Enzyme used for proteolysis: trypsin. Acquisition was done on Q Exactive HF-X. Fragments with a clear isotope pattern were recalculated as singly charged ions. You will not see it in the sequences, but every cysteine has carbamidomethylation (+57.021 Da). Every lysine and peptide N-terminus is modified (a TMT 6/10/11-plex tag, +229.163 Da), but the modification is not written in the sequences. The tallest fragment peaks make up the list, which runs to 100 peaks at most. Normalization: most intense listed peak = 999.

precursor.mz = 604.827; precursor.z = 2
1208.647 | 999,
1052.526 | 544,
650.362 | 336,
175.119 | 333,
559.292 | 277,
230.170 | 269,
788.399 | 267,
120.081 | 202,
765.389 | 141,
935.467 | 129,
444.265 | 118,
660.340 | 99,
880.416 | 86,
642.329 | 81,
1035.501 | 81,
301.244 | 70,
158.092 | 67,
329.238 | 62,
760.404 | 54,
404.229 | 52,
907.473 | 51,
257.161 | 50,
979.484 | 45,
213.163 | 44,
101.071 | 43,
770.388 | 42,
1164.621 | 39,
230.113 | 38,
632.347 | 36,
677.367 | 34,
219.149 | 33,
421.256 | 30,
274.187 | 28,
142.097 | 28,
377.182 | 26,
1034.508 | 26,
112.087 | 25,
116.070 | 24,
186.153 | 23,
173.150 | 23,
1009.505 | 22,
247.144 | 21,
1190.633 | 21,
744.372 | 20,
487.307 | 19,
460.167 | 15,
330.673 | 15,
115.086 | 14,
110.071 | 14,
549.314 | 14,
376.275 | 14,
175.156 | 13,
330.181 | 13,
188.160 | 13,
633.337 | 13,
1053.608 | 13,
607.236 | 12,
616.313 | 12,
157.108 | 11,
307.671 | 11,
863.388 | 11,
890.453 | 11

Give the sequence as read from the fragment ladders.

Converting the precursor at m/z 604.827 (2+) to neutral mass gives 1207.639 Da.

The y-ion series, read from the C-terminus, with a start of 19.018 (water plus a proton):
y1 175.119: +156.101 = R
y2 274.187: +99.068 = V
y3 421.256: +147.069 = F
y4 549.314: +128.058 = Q
y5 650.362: +101.048 = T
y6 765.389: +115.027 = D
y7 880.416: +115.027 = D
Subtracting the last y ion from MH+: 328.23 = V with the terminal +229.16

b ladder, read from the N-terminal end, beginning with a proton (1.007):
b1 329.238: +328.231 = V with the terminal +229.16
b2 444.265: +115.027 = D
b3 559.292: +115.027 = D
b4 660.340: +101.048 = T
b5 788.399: +128.059 = Q
b6 935.467: +147.068 = F
Difference between MH+ less water and the last b ion: 255.17 = a gap that fits R + V (order open)

VDDTQFVR matches; calculated mass 1207.640 Da.

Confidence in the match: 0.99
Ions assigned: imm(Q) at 101.071, imm(R-NH3) at 112.087, imm(F) at 120.081, y1-H2O+ at 157.108, y1-NH3+ at 158.092, y1+ at 175.119, int. FV-CO at 219.149, int. TQ at 230.113, intact tag at 230.170, int. FV at 247.144, y2-NH3+ at 257.161, y2+ at 274.187, a1+ at 301.244, b1+ at 329.238, int. TQF at 377.182, y3-NH3+ at 404.229, y3+ at 421.256, b2+ at 444.265, int. DDTQ at 460.167, y4+ at 549.314, b3+ at 559.292, y5-H2O+ at 632.347, y5-NH3+ at 633.337, b4-H2O+ at 642.329, y5+ at 650.362, b4+ at 660.340, a5+ at 760.404, y6+ at 765.389, b5-H2O+ at 770.388, b5+ at 788.399, y7-NH3+ at 863.388, y7+ at 880.416, a6+ at 907.473, b6+ at 935.467, precursor+ at 1208.647